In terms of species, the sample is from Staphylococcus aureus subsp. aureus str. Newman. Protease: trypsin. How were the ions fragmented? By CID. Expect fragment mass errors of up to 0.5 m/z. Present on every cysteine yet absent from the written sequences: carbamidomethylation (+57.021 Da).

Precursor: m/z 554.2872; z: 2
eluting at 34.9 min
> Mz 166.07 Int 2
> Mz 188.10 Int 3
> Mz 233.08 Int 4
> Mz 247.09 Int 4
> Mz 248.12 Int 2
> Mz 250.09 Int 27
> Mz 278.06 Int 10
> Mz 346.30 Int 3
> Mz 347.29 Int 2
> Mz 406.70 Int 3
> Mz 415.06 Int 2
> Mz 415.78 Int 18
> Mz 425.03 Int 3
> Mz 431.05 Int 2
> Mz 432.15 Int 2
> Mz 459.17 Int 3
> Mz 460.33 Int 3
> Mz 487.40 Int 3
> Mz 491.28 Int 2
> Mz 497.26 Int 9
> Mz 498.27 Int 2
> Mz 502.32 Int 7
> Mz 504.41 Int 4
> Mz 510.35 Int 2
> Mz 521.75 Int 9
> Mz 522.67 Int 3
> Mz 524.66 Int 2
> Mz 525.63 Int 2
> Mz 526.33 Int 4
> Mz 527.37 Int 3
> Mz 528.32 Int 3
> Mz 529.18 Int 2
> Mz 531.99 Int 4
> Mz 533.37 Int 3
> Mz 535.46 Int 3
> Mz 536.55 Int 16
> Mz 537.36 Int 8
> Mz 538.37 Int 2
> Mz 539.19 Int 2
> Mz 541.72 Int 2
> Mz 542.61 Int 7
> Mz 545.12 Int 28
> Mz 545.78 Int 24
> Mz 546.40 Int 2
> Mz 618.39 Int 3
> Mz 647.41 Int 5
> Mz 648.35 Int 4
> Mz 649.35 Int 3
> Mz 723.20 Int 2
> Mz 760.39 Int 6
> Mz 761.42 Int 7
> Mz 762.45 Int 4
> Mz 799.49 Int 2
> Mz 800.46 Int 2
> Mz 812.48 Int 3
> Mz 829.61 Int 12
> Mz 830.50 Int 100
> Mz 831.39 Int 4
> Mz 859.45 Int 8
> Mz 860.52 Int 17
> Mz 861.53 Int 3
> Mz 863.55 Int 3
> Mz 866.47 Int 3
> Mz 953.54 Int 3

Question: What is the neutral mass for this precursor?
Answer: In daltons, 1106.560, from (m/z − 1.00728) × 2.

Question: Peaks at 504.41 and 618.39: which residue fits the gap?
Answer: Observed 113.98, residue mass 114.04, matched to asparagine (N).

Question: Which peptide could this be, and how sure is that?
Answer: NYPDNVIHK(+8) (near certain, 98%)

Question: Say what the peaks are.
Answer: y7 830.50; prec-H2O²⁺ 545.12; a2 250.09; y7²⁺ 415.78; b2 278.06; y8²⁺ 497.26; y4 504.41; y7 isotope 831.39; b8 953.54; y5 618.39; y7-H2O 812.48; y4-NH3 487.40; b7-NH3 799.49

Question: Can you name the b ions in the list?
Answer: b2 and b8.